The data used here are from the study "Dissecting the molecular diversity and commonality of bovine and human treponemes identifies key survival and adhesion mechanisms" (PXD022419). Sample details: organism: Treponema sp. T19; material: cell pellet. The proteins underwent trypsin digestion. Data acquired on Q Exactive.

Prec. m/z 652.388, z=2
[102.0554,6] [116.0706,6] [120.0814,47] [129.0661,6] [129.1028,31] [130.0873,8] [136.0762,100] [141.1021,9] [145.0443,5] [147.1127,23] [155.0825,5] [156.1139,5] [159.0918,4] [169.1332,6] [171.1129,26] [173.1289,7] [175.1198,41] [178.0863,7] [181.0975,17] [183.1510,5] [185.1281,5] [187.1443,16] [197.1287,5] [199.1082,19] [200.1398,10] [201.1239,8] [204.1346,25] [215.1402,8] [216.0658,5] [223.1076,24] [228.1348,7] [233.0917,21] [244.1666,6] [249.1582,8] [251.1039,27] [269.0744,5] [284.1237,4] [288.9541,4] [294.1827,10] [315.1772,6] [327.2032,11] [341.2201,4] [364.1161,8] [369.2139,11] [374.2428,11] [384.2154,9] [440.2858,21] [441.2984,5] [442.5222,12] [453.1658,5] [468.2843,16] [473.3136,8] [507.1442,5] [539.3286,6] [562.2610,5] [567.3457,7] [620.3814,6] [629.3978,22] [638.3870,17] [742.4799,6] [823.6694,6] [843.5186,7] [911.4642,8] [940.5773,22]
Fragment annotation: 147.1127 [y1], 204.1346 [y2], 374.2428 [y4], 473.3136 [y5], 629.3978 [y7], 742.4799 [y8], 843.5186 [y9], 940.5773 [y10], 251.1039 [b2], 129.1028 [y1-H2O], 130.0873 [y1-NH3], 233.0917 [b2-H2O], 223.1076 [a2], 228.1348 [internal AVG], 327.2032 [internal GVVA], 369.2139 [internal PTLG], 468.2843 [internal PTLGV], 567.3457 [internal PTLGVV], 136.0762 [imm. Y]
Peptide call: YSIPTLGVVAVGK
ID confidence: high, 99%
Molecular formula: C61H102N14O17
Calculated mass: 1302.7547 Da
Share of listed intensity explained: 47%
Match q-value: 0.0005
From protein: Autoinducer 2 aldolase (HMPREF9195_00530, A0AA87NNM2)
Protein positions: 168-180
Measured neutral mass: 1302.761 Da
Order not fixed by the main ion series: Y1-S2, G7-V8, A10-V11